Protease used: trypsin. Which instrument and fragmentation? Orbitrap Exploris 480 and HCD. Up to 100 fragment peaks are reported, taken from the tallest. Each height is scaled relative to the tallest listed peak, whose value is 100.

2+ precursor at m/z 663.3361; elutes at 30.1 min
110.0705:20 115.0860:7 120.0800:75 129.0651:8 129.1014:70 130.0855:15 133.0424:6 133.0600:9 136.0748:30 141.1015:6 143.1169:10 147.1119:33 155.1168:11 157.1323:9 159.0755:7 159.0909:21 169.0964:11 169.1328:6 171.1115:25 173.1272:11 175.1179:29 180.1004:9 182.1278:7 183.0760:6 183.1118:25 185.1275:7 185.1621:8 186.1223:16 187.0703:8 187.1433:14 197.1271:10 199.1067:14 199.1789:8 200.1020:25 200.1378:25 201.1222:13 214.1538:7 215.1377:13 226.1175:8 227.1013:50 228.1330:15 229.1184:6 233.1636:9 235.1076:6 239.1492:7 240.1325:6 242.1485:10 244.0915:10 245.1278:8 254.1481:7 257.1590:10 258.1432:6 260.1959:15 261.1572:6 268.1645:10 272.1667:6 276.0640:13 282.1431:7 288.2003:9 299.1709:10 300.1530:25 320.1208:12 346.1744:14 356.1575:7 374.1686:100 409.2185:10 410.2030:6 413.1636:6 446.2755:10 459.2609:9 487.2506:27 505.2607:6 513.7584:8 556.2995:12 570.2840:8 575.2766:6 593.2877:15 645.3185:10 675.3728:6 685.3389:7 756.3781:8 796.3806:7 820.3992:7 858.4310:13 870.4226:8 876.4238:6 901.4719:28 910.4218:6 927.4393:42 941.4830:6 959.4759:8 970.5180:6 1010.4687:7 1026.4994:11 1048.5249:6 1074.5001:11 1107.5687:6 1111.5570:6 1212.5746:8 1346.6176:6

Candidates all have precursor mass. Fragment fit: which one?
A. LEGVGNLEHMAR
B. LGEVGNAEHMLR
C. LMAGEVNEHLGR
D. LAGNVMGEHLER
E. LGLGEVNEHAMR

Option B, LGEVGNAEHMLR. Count the b and y ions that match: 9 for A, 13 for B, 3 for C, 4 for D and 3 for E.

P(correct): 0.99
Matched peaks: immonium H (110.0705), a2 (143.1169), b2 (171.1115), y1 (175.1179), b3-H2O (282.1431), y2 (288.2003), b3 (300.1530), y9++ (513.7584), y4 (556.2995), b6 (570.2840), y5 (685.3389), y6 (756.3781), y7 (870.4226), y8-NH3 (910.4218), y8 (927.4393), y9 (1026.4994), y11 (1212.5746)